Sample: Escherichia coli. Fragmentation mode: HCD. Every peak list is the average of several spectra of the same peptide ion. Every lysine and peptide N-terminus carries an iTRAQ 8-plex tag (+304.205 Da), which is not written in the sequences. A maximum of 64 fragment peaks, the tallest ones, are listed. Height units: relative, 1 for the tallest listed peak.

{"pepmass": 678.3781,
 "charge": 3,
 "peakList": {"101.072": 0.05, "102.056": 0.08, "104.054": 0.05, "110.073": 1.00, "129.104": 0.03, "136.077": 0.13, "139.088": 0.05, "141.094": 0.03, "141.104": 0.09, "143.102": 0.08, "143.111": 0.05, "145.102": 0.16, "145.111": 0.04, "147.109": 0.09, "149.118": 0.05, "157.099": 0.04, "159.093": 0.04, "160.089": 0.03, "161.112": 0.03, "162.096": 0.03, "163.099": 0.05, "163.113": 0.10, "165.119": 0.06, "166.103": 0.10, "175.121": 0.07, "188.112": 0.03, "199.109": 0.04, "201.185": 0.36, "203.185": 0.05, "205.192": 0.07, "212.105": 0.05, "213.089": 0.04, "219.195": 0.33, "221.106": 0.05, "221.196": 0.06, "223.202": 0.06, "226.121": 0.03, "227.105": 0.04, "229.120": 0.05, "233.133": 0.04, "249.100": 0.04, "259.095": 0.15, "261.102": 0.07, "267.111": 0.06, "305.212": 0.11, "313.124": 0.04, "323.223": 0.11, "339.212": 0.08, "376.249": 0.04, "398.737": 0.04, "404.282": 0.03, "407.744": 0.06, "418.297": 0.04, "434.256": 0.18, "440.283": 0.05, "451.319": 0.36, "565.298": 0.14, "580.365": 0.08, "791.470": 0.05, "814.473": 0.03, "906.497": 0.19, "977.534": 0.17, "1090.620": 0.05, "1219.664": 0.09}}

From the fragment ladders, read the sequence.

The neutral mass is 2032.112 Da for the 3+ precursor at m/z 678.3781.

In the y series, reading runs from the C-terminus and begins at water plus a proton (19.018):
y1 451.319: +432.301 = K(+304.21)
y2 580.365: +129.046 = E
y4 814.473: +234.108 = a mass that would fit A + Y, or F + S, or H + P
Step from the last y ion to MH+: 1218.65 = unidentified residues

b series, read from the N-terminus, starting from a proton (1.007):
b1 434.256: +433.249 = E with the terminal +304.21
b2 565.298: +131.042 = M
b4 791.470: +226.172 = perhaps L/I + L/I
b5 906.497: +115.027 = D
b6 977.534: +71.037 = A
b7 1090.620: +113.086 = L/I
b8 1219.664: +129.044 = E

Reading, N- to C-terminus: EM(226.172 Da)DALE(234.108 Da)EK (unresolved stretches are given as masses). L is written for L/I.

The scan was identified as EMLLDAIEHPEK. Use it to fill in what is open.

- LL: calculated 226.168, observed 226.172
- HP: calculated 234.112, observed 234.108
The whole peptide comes to 2032.112 Da, against 2032.112 measured.

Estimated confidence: 99%
Fragment annotation: 102.056 = Imm-E; 104.054 = Imm-M; 110.073 = Imm-H; 199.109 = PE-CO internal; 227.105 = PE internal; 229.120 = LD internal; 249.100 = EH-H2O internal; 267.111 = EH internal; 305.212 = intact tag; 339.212 = y3^2; 398.737 = y4-H2O^2; 407.744 = y4^2; 434.256 = b1; 451.319 = y1; 565.298 = b2; 580.365 = y2; 791.470 = b4; 814.473 = y4; 906.497 = b5; 977.534 = b6; 1090.620 = b7; 1219.664 = b8